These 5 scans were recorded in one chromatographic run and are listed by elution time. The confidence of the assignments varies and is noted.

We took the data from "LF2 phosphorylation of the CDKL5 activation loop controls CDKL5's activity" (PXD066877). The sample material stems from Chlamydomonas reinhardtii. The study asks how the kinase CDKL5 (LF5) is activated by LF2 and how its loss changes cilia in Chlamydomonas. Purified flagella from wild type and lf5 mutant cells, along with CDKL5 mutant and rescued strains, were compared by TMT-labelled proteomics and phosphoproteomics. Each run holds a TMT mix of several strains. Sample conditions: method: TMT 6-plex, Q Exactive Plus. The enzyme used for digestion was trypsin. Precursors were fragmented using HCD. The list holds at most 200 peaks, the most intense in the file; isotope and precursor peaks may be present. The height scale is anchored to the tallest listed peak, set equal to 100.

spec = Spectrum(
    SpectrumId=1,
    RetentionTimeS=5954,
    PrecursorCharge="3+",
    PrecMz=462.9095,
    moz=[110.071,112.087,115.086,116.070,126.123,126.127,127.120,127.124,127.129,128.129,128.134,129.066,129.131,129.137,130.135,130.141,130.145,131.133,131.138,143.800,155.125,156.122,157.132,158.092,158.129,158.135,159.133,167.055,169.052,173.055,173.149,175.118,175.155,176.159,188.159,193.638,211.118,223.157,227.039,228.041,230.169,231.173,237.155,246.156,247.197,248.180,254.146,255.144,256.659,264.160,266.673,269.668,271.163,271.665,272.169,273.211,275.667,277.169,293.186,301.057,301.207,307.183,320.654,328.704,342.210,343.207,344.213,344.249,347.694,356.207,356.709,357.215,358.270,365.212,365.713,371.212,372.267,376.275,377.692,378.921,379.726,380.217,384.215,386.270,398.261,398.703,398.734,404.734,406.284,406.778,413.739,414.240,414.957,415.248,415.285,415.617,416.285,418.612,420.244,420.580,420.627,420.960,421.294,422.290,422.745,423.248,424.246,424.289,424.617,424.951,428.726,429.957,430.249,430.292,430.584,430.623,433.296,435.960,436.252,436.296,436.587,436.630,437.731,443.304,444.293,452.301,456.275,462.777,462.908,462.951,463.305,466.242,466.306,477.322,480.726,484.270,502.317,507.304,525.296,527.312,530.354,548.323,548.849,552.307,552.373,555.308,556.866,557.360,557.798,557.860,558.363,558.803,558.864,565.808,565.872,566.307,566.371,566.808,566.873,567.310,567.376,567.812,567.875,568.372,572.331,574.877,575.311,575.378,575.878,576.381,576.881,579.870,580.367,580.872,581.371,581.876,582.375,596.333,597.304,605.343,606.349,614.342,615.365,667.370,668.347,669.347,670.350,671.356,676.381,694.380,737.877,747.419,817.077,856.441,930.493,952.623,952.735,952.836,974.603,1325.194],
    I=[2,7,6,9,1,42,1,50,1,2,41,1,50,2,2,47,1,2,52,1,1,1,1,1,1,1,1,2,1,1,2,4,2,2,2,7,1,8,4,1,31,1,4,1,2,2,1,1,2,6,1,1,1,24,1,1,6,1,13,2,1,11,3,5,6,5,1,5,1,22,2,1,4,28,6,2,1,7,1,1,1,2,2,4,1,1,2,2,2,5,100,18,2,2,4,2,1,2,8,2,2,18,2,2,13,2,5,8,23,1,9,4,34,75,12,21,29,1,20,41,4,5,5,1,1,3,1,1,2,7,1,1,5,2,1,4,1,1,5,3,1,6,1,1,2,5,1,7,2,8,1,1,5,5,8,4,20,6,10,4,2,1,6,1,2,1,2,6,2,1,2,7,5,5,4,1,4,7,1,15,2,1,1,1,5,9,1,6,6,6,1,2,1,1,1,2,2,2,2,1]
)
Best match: [TMT6plex]-RSS[Phospho]AAGDGK[TMT6plex]
Match confidence: 90%
Alternative assignments: [TMT6plex]-RS[Phospho]SAAGDGK[TMT6plex] (10%)
Modified residues: a TMT 6/10/11-plex tag on the N-terminus, phosphorylation on S3 and a TMT 6/10/11-plex tag on K9
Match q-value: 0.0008
Protein: Uncharacterized protein (CHLRE_06g289600v5, A0A2K3DQB5)
Order taken from the database: none
Fragment assignments (top candidate):
  112.09 R-17 immonium
  126.12 reporter ion
  126.13 reporter ion
  127.12 reporter ion
  127.12 reporter ion
  127.13 reporter ion
  128.13 reporter ion
  128.13 reporter ion
  129.13 reporter ion
  129.14 reporter ion
  130.14 reporter ion
  130.14 reporter ion
  130.15 reporter ion
  131.13 reporter ion
  131.14 reporter ion
  193.64 b1(2+)
  230.17 whole tag
  231.17 whole tag isotope
  237.16 b2(2+)
  271.67 b3-98(2+)
  272.17 b3-98(2+) isotope
  307.18 b4-98(2+)
  320.65 b3(2+)
  371.21 b6-98(2+)
  376.28 y1
  386.27 b1
  415.29 y2-18
  416.29 y2-18 isotope
  428.73 b7-98(2+)
  430.25 parent-98(3+)
  430.58 parent-98(3+) isotope
  433.30 y2
  456.28 b2-17
  462.91 parent(3+)
  548.32 y3
  605.34 y4
  606.35 y4 isotope
  676.38 y5
  747.42 y6
  856.44 b7-98

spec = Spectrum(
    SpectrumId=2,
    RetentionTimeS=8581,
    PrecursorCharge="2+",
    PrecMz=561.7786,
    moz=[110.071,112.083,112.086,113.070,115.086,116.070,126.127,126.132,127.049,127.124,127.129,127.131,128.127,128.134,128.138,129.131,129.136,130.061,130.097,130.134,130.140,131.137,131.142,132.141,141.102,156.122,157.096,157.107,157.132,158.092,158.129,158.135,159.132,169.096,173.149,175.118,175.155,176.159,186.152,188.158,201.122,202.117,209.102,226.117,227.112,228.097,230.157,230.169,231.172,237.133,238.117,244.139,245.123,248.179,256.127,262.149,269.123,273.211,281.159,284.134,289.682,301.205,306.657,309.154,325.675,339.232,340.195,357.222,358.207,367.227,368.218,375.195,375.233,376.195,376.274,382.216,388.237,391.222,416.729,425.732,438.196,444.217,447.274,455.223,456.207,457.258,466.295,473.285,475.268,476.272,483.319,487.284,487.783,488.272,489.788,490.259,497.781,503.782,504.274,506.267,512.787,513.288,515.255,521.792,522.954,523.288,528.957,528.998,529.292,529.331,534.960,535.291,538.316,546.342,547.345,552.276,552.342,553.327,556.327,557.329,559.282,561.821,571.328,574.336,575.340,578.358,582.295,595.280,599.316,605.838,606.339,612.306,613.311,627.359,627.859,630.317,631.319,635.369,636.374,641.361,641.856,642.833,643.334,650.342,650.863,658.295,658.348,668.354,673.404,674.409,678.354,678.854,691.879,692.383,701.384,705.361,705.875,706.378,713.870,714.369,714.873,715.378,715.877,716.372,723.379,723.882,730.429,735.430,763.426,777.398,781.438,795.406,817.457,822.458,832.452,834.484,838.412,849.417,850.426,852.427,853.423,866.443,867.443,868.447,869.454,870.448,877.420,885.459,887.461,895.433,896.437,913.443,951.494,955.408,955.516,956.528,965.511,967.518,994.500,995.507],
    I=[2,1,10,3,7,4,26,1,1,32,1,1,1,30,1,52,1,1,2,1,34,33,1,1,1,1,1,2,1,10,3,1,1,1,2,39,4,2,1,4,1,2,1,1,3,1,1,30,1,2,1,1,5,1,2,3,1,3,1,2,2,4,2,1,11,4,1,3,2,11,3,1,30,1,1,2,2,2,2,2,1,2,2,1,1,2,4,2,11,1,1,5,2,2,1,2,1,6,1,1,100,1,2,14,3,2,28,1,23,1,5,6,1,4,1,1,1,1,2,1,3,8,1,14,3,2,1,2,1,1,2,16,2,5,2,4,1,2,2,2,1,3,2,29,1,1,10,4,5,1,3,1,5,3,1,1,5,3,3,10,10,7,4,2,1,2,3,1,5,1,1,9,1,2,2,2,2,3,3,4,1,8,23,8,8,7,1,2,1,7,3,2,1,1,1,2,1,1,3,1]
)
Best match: [TMT6plex]-HVS[Phospho]DLSR
Match confidence: 98%
Modified residues: a TMT 6/10/11-plex tag on the N-terminus and phosphorylation on S3
Protein: Ion transport domain-containing protein (CHLRE_02g112200v5, A0A2K3E314)
Order taken from the database: none
Fragment assignments:
  110.07 H immonium
  112.09 R-17 immonium
  126.13 reporter ion
  126.13 reporter ion
  127.12 reporter ion
  127.13 reporter ion
  127.13 reporter ion
  128.13 reporter ion
  128.13 reporter ion
  128.14 reporter ion
  129.13 reporter ion
  129.14 reporter ion
  130.13 reporter ion
  130.14 reporter ion
  131.14 reporter ion
  131.14 reporter ion
  132.14 reporter ion isotope
  157.11 y1-18
  158.09 y1-17
  175.12 y1
  201.12 internal LS
  230.17 whole tag
  231.17 whole tag isotope
  244.14 y2-18
  245.12 y2-17
  262.15 y2
  325.68 b4-98(2+)
  339.23 a1
  357.22 y3-18
  358.21 y3-17
  367.23 b1
  375.23 y3
  382.22 b5-98(2+)
  425.73 b6-98(2+)
  466.30 b2
  490.26 y4
  512.79 parent-98(2+)
  513.29 parent-98(2+) isotope
  559.28 y5-98
  650.34 b4-98
  658.35 y6-98
  763.43 b5-98

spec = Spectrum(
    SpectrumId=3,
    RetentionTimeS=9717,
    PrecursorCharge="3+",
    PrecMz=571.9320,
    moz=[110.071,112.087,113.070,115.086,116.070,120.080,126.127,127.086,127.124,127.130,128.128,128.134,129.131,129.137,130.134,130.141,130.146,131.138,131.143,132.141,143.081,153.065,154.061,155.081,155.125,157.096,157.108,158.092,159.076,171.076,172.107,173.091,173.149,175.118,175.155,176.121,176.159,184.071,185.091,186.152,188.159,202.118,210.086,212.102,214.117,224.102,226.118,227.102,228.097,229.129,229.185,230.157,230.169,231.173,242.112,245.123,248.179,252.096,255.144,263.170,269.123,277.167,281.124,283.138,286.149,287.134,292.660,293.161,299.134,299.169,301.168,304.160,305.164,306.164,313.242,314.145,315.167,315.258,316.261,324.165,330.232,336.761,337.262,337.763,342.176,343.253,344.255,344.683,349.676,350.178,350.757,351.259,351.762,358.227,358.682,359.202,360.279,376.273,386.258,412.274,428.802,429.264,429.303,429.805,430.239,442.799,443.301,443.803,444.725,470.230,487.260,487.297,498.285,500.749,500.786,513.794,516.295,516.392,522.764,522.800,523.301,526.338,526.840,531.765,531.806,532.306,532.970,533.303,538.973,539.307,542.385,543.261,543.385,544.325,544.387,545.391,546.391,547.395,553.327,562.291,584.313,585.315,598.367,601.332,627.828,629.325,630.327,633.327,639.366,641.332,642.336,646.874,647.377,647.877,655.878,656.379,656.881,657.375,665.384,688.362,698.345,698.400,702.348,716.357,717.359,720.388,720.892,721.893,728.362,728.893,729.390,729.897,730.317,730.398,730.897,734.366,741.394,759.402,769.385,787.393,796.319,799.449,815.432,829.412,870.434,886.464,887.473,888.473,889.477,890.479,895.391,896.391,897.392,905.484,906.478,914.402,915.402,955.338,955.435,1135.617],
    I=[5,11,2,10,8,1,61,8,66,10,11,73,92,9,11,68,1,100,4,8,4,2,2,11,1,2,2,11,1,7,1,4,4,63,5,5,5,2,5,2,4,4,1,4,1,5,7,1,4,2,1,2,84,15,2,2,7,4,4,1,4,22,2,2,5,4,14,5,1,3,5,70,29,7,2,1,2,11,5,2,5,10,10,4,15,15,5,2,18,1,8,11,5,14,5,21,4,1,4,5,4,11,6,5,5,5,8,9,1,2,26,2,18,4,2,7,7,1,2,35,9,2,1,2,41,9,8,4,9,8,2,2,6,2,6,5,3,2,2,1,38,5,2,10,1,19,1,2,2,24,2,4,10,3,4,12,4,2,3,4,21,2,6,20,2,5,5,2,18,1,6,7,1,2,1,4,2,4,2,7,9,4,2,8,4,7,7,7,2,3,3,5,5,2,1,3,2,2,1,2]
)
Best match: [TMT6plex]-QAS[Phospho]MSATSGPGAPSR
Match confidence: 60%
Alternative assignments: [TMT6plex]-QASMS[Phospho]ATSGPGAPSR (35%)
Protein: Uncharacterized protein (CHLRE_16g682850v5, A0A2K3CUY1)
Fragment assignments (top candidate):
  112.09 R-17 immonium
  126.13 reporter ion
  127.12 reporter ion
  127.13 reporter ion
  128.13 reporter ion
  128.13 reporter ion
  129.13 reporter ion
  129.14 reporter ion
  130.13 reporter ion
  130.14 reporter ion
  130.15 reporter ion
  131.14 reporter ion
  131.14 reporter ion
  132.14 reporter ion isotope
  157.11 y1-18
  158.09 y1-17
  175.12 y1
  176.12 y1 isotope
  212.10 internal GPG
  224.10 internal SGP-18
  226.12 internal PGA
  230.17 whole tag
  231.17 whole tag isotope
  242.11 internal SGP
  245.12 y2-17
  283.14 internal GPGA
  292.66 y6(2+)
  293.16 y6(2+) isotope
  299.13 internal SGPG
  330.23 a1
  342.18 y3-17
  358.23 b1
  359.20 y3
  429.26 b2
  430.24 y4
  470.23 y5-17
  487.26 y5
  498.29 b3-98
  584.31 y6
  585.32 y6 isotope
  629.33 b4-98
  630.33 b4-98 isotope
  641.33 y7
  642.34 y7 isotope
  716.36 b5-98
  717.36 b5-98 isotope
  728.36 y8
  787.39 b6-98
  796.32 b5-18
  829.41 y9

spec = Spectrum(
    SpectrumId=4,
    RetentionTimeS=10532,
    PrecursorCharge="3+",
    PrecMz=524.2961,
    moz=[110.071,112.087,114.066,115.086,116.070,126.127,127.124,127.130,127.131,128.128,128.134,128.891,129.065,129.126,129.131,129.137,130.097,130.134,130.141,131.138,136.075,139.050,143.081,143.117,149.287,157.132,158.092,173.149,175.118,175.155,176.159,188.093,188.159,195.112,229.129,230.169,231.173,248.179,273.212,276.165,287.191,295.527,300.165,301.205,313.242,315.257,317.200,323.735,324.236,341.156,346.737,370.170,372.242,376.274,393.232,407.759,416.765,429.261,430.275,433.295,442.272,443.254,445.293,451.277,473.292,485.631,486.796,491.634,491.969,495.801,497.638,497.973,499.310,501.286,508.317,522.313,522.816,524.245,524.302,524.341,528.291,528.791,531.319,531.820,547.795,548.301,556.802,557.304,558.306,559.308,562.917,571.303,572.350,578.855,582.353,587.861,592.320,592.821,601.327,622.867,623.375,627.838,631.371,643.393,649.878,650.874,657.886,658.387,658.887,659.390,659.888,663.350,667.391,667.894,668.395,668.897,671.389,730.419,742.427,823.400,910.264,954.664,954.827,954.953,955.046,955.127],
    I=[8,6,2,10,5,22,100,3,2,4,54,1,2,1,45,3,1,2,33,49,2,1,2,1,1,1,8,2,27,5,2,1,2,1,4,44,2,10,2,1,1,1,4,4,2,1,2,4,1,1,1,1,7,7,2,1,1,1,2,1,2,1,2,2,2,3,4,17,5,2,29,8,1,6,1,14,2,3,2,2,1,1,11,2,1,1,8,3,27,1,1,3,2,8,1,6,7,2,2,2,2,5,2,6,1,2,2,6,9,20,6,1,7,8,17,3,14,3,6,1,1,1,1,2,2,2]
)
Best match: [TMT6plex]-SK[TMT6plex]S[Phospho]ASAALAAR
Match confidence: 85%
Alternative assignments: [TMT6plex]-S[Phospho]K[TMT6plex]SASAALAAR (10%)
Modified residues: a TMT 6/10/11-plex tag on the N-terminus, a TMT 6/10/11-plex tag on K2 and phosphorylation on S3
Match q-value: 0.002
Protein: Uncharacterized protein (CHLRE_03g199871v5, A0A2K3DZJ7)
Order taken from the database: K2-S3
Fragment assignments (top candidate):
  112.09 R-17 immonium
  126.13 reporter ion
  127.12 reporter ion
  127.13 reporter ion
  127.13 reporter ion
  128.13 reporter ion
  128.13 reporter ion
  129.13 reporter ion
  129.13 reporter ion
  129.14 reporter ion
  130.13 reporter ion
  130.14 reporter ion
  131.14 reporter ion
  158.09 y1-17
  175.12 y1
  229.13 y2-17
  230.17 whole tag
  231.17 whole tag isotope
  300.17 y3-17
  317.20 b1
  372.24 b3-98(2+)
  407.76 b4-98(2+)
  430.28 y4
  451.28 b5-98(2+)
  486.80 b6-98(2+)
  491.63 parent-98(3+)
  491.97 parent-98(3+) isotope
  522.31 b7-98(2+)
  522.82 b7-98(2+) isotope
  571.30 b7(2+)
  572.35 y6
  578.86 b8-98(2+)
  627.84 b8(2+)
  659.39 y7
  730.42 y8

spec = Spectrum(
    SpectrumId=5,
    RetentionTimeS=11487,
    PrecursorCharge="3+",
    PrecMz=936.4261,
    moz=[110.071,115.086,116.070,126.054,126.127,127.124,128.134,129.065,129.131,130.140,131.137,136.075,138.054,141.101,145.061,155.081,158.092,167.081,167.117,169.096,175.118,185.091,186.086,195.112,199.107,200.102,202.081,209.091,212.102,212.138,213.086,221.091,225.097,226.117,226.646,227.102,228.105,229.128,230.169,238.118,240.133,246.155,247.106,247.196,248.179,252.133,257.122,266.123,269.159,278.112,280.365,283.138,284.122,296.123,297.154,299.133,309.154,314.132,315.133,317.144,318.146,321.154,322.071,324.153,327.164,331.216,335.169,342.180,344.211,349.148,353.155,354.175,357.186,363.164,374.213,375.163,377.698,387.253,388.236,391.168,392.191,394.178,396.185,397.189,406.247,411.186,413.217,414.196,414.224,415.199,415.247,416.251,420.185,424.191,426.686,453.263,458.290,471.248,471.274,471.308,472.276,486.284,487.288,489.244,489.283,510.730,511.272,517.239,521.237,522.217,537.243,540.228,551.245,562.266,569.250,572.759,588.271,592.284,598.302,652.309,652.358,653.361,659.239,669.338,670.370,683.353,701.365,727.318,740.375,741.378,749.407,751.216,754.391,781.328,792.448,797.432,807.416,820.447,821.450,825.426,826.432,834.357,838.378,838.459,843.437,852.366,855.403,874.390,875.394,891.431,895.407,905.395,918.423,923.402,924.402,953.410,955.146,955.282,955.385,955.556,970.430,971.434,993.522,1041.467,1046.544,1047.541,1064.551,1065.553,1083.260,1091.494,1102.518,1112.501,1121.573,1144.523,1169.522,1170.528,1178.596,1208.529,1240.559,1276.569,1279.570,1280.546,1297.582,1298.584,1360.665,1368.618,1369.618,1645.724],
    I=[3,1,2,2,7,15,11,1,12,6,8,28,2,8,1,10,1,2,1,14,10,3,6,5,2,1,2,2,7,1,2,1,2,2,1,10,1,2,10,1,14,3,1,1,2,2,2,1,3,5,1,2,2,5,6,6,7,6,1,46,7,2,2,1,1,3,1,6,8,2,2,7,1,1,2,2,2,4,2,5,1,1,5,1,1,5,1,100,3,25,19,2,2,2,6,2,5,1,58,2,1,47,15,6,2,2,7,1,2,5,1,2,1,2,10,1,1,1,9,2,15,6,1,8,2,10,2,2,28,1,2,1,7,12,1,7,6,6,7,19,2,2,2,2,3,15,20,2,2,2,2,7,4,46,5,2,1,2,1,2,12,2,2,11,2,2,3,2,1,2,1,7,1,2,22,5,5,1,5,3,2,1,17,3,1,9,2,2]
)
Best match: [TMT6plex]-TGT[Phospho]PDAAPAAGGYAGAGAADDAASHQAR
Match confidence: 99%
Modified residues: a TMT 6/10/11-plex tag on the N-terminus and phosphorylation on T3
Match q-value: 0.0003
Protein: C2HC/C3H-type domain-containing protein (CHLRE_04g217952v5, A0A2K3DTK5)
Order taken from the database: P4-D5, P8-A9
Fragment assignments:
  110.07 H immonium
  126.13 reporter ion
  127.12 reporter ion
  128.13 reporter ion
  129.07 internal AG
  129.13 reporter ion
  130.14 reporter ion
  131.14 reporter ion
  136.08 Y immonium
  141.10 internal AP-28
  158.09 y1-17
  169.10 internal AP
  175.12 y1
  185.09 internal PD-28
  186.09 internal AGG
  200.10 internal QA
  213.09 internal PD
  221.09 internal GY
  225.10 internal SH
  229.13 y2-17
  230.17 whole tag
  240.13 internal AAP
  246.16 y2
  257.12 internal AAGG
  266.12 internal HQ
  278.11 internal GGY
  284.12 internal PDA
  297.15 internal PAAG
  331.22 b1
  349.15 internal AGGY
  353.16 internal SHQ
  354.18 internal PAAGG
  357.19 y3-17
  363.16 internal YAGA
  374.21 y3
  388.24 b2
  424.19 internal ASHQ
  471.27 b3-98
  472.28 b3-98 isotope
  511.27 y4
  517.24 internal PAAGGY
  521.24 y10(2+)
  551.25 b3-18
  569.25 b3
  598.30 y5
  652.31 y6-17
  669.34 y6
  683.35 b5-98
  740.38 y7
  741.38 y7 isotope
  754.39 b6-98
  781.33 b5
  825.43 b7-98
  826.43 b7-98 isotope
  834.36 b6-18
  838.38 y8-17
  852.37 b6
  855.40 y8
  895.41 a7
  905.40 b7-18
  923.40 b7
  924.40 b7 isotope
  953.41 y9-17
  970.43 y9
  971.43 y9 isotope
  993.52 b9-98
  1041.47 y10
  1064.55 b10-98
  1065.55 b10-98 isotope
  1091.49 b9
  1112.50 y11
  1121.57 b11-98
  1144.52 b10-18
  1169.52 y12
  1170.53 y12 isotope
  1178.60 b12-98
  1240.56 y13
  1276.57 b12
  1279.57 y14-18
  1280.55 y14-17
  1297.58 y14
  1298.58 y14 isotope
  1368.62 y15
  1369.62 y15 isotope
  1645.72 y18